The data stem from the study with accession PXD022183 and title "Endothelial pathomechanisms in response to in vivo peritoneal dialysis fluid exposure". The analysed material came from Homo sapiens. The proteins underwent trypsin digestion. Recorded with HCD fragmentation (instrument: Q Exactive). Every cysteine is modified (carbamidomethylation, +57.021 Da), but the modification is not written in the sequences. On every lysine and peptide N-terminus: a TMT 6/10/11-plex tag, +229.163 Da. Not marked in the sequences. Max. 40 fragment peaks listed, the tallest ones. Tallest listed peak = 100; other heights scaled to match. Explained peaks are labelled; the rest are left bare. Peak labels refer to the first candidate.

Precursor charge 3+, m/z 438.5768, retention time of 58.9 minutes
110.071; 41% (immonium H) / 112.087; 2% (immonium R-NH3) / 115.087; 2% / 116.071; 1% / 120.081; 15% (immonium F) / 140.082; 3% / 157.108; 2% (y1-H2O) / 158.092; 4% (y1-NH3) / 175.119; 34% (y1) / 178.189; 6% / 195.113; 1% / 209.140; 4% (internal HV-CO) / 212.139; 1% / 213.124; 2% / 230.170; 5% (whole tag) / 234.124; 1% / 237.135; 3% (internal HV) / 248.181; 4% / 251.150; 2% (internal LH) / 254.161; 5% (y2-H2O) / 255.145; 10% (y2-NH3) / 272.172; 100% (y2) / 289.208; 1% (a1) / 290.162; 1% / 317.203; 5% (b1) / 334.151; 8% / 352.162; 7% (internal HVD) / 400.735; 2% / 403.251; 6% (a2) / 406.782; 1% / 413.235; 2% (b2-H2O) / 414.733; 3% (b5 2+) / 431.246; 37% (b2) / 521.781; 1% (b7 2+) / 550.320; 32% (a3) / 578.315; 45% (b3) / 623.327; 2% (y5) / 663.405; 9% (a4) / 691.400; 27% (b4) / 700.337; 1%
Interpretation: SNFLHVDPR
Confidence: firm, 99%
Formula: C56[13C]4H93N16[15N]O16
Calculated monoisotopic mass: 1312.7091 Da
Bonds covered: 7 of 8
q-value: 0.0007
Organism: Homo sapiens
Measured neutral mass: 1312.709 Da
Specificity: one end was not made by the enzyme
Order taken from the database: V6-D7